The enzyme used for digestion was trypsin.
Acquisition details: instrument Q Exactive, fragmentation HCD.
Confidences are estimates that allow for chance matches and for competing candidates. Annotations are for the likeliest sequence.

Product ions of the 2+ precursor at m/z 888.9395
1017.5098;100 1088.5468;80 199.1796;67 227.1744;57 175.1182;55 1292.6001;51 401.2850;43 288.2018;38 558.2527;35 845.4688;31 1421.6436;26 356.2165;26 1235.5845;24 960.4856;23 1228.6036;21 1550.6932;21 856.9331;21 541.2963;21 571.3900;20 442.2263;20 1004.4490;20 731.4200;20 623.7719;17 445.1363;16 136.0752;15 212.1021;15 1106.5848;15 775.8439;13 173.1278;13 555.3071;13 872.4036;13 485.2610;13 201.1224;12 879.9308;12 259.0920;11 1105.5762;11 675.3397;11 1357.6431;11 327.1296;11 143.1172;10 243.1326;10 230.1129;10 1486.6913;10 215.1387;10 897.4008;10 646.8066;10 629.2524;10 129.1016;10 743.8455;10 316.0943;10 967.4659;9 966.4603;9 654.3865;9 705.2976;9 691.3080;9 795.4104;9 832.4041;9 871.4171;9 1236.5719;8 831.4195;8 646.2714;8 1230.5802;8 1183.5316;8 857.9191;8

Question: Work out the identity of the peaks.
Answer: 175.1182 is y_1+ | 199.1796 is a_2+ | 215.1387 is int(LE-CO) | 227.1744 is b_2+ | 243.1326 is int(LE) | 259.0920 is int(EE) | 288.2018 is y_2+ | 356.2165 is b_3+ | 401.2850 is y_3+ | 485.2610 is b_4+ | 571.3900 is y_5+ | 646.8066 is y_12++ | 731.4200 is y_6+ | 743.8455 is y_14-CH4SO++ | 775.8439 is y_14++ | 845.4688 is y_7+ | 856.9331 is prec-CH4SO++ | 879.9308 is prec-H2O++ | 960.4856 is y_8+ | 1017.5098 is y_9+ | 1088.5468 is y_10+ | 1228.6036 is y_12-CH4SO+ | 1235.5845 is y_11+ | 1292.6001 is y_12+ | 1357.6431 is y_13-CH4SO+ | 1421.6436 is y_13+ | 1486.6913 is y_14-CH4SO+ | 1550.6932 is y_14+

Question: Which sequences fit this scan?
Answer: LLEEGM(ox)AGDNC(cam)GLLLR (0.90)

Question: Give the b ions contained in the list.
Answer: b2, b3 and b4.